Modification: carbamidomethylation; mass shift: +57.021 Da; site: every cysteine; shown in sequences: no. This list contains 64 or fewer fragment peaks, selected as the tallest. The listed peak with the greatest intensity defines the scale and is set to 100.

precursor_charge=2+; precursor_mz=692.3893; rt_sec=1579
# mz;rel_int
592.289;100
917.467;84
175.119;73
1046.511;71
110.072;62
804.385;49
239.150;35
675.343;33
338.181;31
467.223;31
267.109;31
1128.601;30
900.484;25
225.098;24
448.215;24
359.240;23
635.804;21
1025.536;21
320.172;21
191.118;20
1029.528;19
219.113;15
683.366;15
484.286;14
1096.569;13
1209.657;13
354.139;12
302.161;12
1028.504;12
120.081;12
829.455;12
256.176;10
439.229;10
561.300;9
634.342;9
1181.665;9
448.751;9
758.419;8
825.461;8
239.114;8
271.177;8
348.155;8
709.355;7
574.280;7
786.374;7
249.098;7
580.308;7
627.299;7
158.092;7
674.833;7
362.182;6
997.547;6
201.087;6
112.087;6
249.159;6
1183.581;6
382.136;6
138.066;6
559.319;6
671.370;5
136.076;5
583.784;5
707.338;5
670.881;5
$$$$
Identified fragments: {"175.119": "y1 +R", "359.240": "y3 +AL", "559.319": "y5 +AE", "758.419": "y7 +AQ", "829.455": "y8 +A", "900.484": "y9 +A", "1029.528": "y10 +E", "1128.601": "y11 +V", "256.176": "b2 +VR", "484.286": "b4 +VE", "825.461": "b8", "448.751": "b9²⁺ +A", "1025.536": "b10 +E", "1096.569": "b11 +A", "1209.657": "b12 +L", "158.092": "y1-NH3", "271.177": "y2-NH3", "634.342": "y12-NH3²⁺", "239.150": "b2-NH3", "997.547": "a10", "1181.665": "a12", "112.087": "imm(R-NH3)"}
Sequence: VRVEAAAQAEALR (99%)
Mods: none
Intensity explained: 31%
Organism: Frankia alni
Neutral mass: 1382.764 Da
Order not fixed by the main ion series: V1-R2, A7-Q8
Likely interfering peptide: LSHELENIGTDR (2+, m/z 692.35): b3 338.181, y4 448.215, b4 467.223, y5 561.300, b5 580.308, y6 675.343, b6 709.355, y7 804.385, y8 917.467, y9 1046.511

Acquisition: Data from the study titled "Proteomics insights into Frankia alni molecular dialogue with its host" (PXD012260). Biological source: Frankia alni ACN14a. Enzyme: trypsin. Acquisition instrument: Q Exactive.